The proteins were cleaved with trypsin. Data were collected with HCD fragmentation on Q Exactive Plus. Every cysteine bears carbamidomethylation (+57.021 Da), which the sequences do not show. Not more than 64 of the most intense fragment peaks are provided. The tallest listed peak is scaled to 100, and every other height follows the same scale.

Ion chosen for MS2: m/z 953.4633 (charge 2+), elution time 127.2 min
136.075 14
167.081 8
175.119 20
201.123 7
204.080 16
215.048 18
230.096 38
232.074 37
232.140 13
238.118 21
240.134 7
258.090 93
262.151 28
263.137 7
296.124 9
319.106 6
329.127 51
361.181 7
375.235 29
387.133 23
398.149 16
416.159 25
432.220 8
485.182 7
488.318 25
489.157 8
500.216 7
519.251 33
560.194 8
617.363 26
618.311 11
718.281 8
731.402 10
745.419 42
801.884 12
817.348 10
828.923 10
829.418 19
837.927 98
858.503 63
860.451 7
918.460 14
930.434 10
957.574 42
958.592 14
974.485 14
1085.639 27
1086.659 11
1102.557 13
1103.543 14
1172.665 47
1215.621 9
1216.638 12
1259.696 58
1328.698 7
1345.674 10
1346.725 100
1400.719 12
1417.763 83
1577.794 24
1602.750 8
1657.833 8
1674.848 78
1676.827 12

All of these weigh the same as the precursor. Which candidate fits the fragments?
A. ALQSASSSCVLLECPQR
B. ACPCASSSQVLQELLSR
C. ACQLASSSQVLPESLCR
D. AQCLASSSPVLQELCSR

Final answer: B, ACPCASSSQVLQELLSR. b and y ion matches: 1 for A, 20 for B, 4 for C and 2 for D.

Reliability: 0.99
Explained peaks: 175.119 (y1); 201.123 (internal-LS); 204.080 (a2); 230.096 (internal-CP-CO); 232.074 (b2); 258.090 (internal-CP); 262.151 (y2); 319.106 (internal-CAS); 329.127 (b3); 375.235 (y3); 416.159 (internal-PCAS); 488.318 (y4); 489.157 (b4); 560.194 (b5); 617.363 (y5); 745.419 (y6); 828.923 (y15-H2O^2); 829.418 (y15-NH3^2); 837.927 (y15^2); 858.503 (y7); 957.574 (y8); 1085.639 (y9); 1172.665 (y10); 1259.696 (y11); 1346.725 (y12); 1417.763 (y13); 1577.794 (y14); 1657.833 (y15-NH3); 1674.848 (y15)